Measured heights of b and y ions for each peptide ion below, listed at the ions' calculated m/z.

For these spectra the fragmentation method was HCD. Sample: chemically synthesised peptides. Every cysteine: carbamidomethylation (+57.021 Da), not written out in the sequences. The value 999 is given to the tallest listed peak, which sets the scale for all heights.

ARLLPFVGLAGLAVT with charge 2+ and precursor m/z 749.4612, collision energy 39
120.07	60	y1
219.13	120	y2
228.15	50	b2
341.23	70	b3
399.26	100	b7++
427.77	380	b8++
454.31	160	b4
484.31	150	b9++
519.83	50	b10++
548.34	50	b11++
698.43	220	b6
797.50	150	b7
854.52	999	b8
967.61	150	b9
1038.65	60	b10
1095.67	879	b11
1208.75	70	b12
1279.79	90	b13

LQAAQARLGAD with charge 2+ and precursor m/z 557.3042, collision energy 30
134.04	100	y1
205.08	30	y2
242.15	470	b2
262.10	20	y3
313.19	160	b3
365.70	20	y7++
384.22	20	b4
455.27	20	b9++
500.76	50	y10++
531.29	70	y5
602.33	160	y6
730.38	150	y7
739.42	40	b7
801.42	270	y8
872.46	999	y9
1000.52	30	y10

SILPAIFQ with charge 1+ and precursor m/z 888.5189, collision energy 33
147.08	236	y1
201.12	418	b2
294.14	599	y2
314.21	418	b3
407.23	109	y3
411.26	164	b4
482.30	472	b5
575.32	999	y5
595.38	182	b6
688.40	200	y6

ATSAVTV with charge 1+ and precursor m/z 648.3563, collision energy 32
173.09	213	b2
219.13	360	y2
260.12	295	b3
318.20	65	y3
331.16	999	b4
430.23	311	b5
531.28	147	b6

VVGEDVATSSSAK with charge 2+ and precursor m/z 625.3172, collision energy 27
199.14	450	b2
256.17	60	b3
305.18	10	y3
385.21	50	b4
392.21	30	y4
479.25	50	y5
500.24	80	b5
526.25	20	y11++
575.78	120	y12++
580.29	110	y6
599.30	30	b6
651.33	270	y7
750.40	100	y8
865.43	200	y9
994.47	60	y10
1051.49	999	y11
1150.56	50	y12

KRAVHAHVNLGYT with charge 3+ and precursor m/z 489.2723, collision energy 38
120.07	999	y1
283.13	100	y2
285.20	30	b2
296.69	50	b5++
332.21	40	b6++
400.74	809	b7++
450.27	370	b8++
455.31	50	b4
507.29	929	b9++
563.83	130	b10++
591.31	20	y11++
592.34	490	b11++
663.40	240	b6
800.46	110	b7